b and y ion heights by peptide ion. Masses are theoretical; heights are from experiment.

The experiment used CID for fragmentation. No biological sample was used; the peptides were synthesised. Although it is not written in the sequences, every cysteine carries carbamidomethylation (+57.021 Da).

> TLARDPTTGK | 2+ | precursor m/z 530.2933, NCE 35
204.134	32	y2
215.139	13	b2
252.145	1	y5(2+)
279.156	1	b5(2+)
286.176	5	b3
305.182	56	y3
309.658	1	y6(2+)
378.206	1	b7(2+)
406.230	10	y4
423.227	38	y8(2+)
428.730	3	b8(2+)
442.277	24	b4
457.241	6	b9(2+)
479.769	15	y9(2+)
503.282	807	y5
557.304	999	b5
618.309	15	y6
654.357	4	b6
755.405	45	b7
774.410	6	y7
845.448	54	y8
856.452	50	b8
913.474	46	b9
958.532	1	y9

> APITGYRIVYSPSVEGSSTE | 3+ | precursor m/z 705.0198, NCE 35
249.108	79	y2
282.181	13	b3
336.140	75	y3
380.211	27	b7(2+)
383.229	48	b4
423.172	13	y4
436.753	58	b8(2+)
440.250	40	b5
480.194	139	y5
486.287	186	b9(2+)
567.819	280	b10(2+)
609.236	300	y6
708.305	11	y7
752.912	234	b14(2+)
755.873	69	y14(2+)
759.415	89	b7
817.433	559	b15(2+)
837.404	94	y15(2+)
845.944	301	b16(2+)
872.499	63	b8
889.460	610	b17(2+)
892.389	173	y9
916.439	77	y17(2+)
932.976	677	b18(2+)
971.567	55	b9
972.981	77	y18(2+)
979.421	200	y10
983.499	999	b19(2+)
1021.507	25	y19(2+)
1134.631	52	b10
1142.485	45	y11
1221.663	47	b11
1241.553	8	y12
1354.637	7	y13
1405.747	2	b13
1504.816	6	b14

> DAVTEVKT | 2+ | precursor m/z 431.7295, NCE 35
120.066	1	y1
187.071	237	b2
248.160	192	y2
286.140	244	b3
289.163	20	y5(2+)
338.697	180	y6(2+)
347.229	192	y3
372.200	491	b7(2+)
374.216	55	y7(2+)
387.187	187	b4
476.271	200	y4
516.230	227	b5
577.319	999	y5
615.298	635	b6
676.388	513	y6
743.393	618	b7
747.425	15	y7

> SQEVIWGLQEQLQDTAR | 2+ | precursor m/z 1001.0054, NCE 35
345.140	46	b3
347.204	61	y3
444.209	134	b4
462.231	164	y4
557.293	150	b5
590.289	193	y5
601.312	2	y10(2+)
629.823	2	y11(2+)
703.373	240	y6
722.863	62	y12(2+)
743.372	234	b6
800.394	72	b7
831.432	193	y7
893.460	60	y15(2+)
913.478	244	b8
957.489	8	y16(2+)
960.474	325	y8
1041.536	131	b9
1088.533	419	y9
1170.579	144	b10
1201.617	152	y10
1258.639	999	y11
1298.638	134	b11
1411.722	177	b12
1444.718	726	y12
1539.780	183	b13
1557.802	214	y13
1654.807	58	b14
1656.870	29	y14
1755.855	39	b15
1826.892	36	b16

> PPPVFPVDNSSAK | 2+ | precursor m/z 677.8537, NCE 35
195.113	5	b2
218.150	3	y2
292.166	2	b3
305.182	7	y3
311.146	1	y6(2+)
391.234	32	b4
392.214	10	y4
409.206	13	y8(2+)
482.740	60	y9(2+)
506.257	97	y5
532.275	2	y10(2+)
538.302	84	b5
580.801	223	y11(2+)
621.284	35	y6
629.327	999	y12(2+)
635.355	4	b6
720.352	10	y7
734.424	14	b7
817.405	280	y8
849.451	91	b8
963.493	5	b9
964.473	174	y9
1050.526	4	b10
1063.542	19	y10
1137.557	6	b11
1160.595	264	y11
1208.595	23	b12
1257.647	15	y12

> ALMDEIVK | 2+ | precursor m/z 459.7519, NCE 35
147.113	80	y1
185.128	265	b2
246.181	27	y2
302.171	14	y5(2+)
316.169	35	b3
359.265	39	y3
367.691	82	y6(2+)
424.233	88	y7(2+)
431.196	291	b4
488.308	23	y4
560.238	24	b5
603.335	164	y5
673.323	32	b6
734.375	999	y6
772.391	109	b7
847.459	12	y7

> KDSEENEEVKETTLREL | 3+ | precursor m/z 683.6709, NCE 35
209.126	5	y3(2+)
244.129	19	b2
261.145	4	y2
295.127	2	b5(2+)
316.192	2	y5(2+)
331.161	3	b3
352.148	2	b6(2+)
366.716	2	y6(2+)
416.670	5	b7(2+)
417.246	46	y3
431.237	3	y7(2+)
460.204	14	b4
481.191	6	b8(2+)
495.285	97	y8(2+)
530.330	58	y4
530.725	58	b9(2+)
544.819	154	y9(2+)
589.246	23	b5
594.773	19	b10(2+)
609.340	57	y10(2+)
631.377	126	y5
659.294	81	b11(2+)
673.862	18	y11(2+)
703.289	15	b6
709.818	23	b12(2+)
730.883	47	y12(2+)
732.425	273	y6
760.342	13	b13(2+)
795.404	74	y13(2+)
832.332	46	b7
859.926	52	y14(2+)
861.468	400	y7
894.934	57	b15(2+)
903.442	394	y15(2+)
959.455	16	b16(2+)
960.955	999	y16(2+)
961.375	999	b8
989.563	114	y8
1060.443	159	b9
1088.631	30	y9
1188.538	20	b10
1217.674	11	y10
1346.716	4	y11
1460.759	2	y12
1589.802	1	y13
1632.760	1	b14

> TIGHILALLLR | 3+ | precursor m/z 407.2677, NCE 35
175.119	16	y1
201.147	23	y3(2+)
205.113	19	b4(2+)
215.139	88	b2
257.689	55	y4(2+)
261.655	12	b5(2+)
272.160	12	b3
288.203	105	y2
293.208	23	y5(2+)
318.197	76	b6(2+)
349.750	35	y6(2+)
353.716	34	b7(2+)
401.287	216	y3
466.800	30	b9(2+)
474.821	14	y8(2+)
503.332	999	y9(2+)
514.371	70	y4
522.303	14	b5
523.342	19	b10(2+)
559.874	60	y10(2+)
585.408	90	y5
635.388	13	b6
698.492	18	y6
706.425	42	b7
811.576	8	y7
819.509	26	b8
932.593	3	b9